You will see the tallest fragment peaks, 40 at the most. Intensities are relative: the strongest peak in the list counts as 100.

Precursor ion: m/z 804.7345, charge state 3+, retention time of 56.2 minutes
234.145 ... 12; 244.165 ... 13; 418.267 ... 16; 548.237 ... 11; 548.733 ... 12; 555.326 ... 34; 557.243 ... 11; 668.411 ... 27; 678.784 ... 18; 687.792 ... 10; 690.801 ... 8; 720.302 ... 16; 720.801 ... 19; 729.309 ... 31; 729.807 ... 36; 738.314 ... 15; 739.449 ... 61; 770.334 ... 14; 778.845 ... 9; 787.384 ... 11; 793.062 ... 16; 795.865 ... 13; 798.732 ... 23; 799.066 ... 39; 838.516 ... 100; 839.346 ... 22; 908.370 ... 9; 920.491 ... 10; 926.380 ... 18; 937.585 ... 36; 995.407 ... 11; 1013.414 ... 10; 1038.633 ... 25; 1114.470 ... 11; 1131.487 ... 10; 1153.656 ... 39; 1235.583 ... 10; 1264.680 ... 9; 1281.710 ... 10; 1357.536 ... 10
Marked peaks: [(234.15, "y2 +SK"), (418.27, "y4 +AL"), (555.33, "y5 +H"), (668.41, "y6 +L"), (739.45, "y7 +A"), (838.52, "y8 +V"), (937.59, "y9 +V"), (1038.63, "y10 +T"), (1153.66, "y11 +D"), (1281.71, "y12 +Q"), (1131.49, "b11"), (687.79, "b13^2 +QD"), (738.31, "b14^2 +T"), (839.35, "b8-17"), (926.38, "b9-17"), (1013.41, "b10-17"), (557.24, "b11-18^2"), (1357.54, "b13-17"), (678.78, "b13-18^2"), (729.31, "b14-18^2"), (778.85, "b15-18^2"), (798.73, "precursor-18^3"), (799.07, "precursor-17^3"), (729.81, "b14-18^2 isotope")]
Top hit: QQNSHGGFSSTQDTVVALHALSK (fairly high)
Elemental formula: C102H162N32O36
Mass error: -0.5 ppm
Bonds covered: 10 of 22
Protein: Alpha-2-macroglobulin-P (A2m, Q6GQT1)
Residues: 1241-1263
Precursor neutral mass: 2411.182 Da
Order not fixed by the main ion series: Q1-T11, A20-L21, S22-K23

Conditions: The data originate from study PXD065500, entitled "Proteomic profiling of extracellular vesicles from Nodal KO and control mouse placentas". Sample organism: Mus musculus. The digesting enzyme was trypsin. The experiment used Orbitrap Fusion as its mass spectrometer.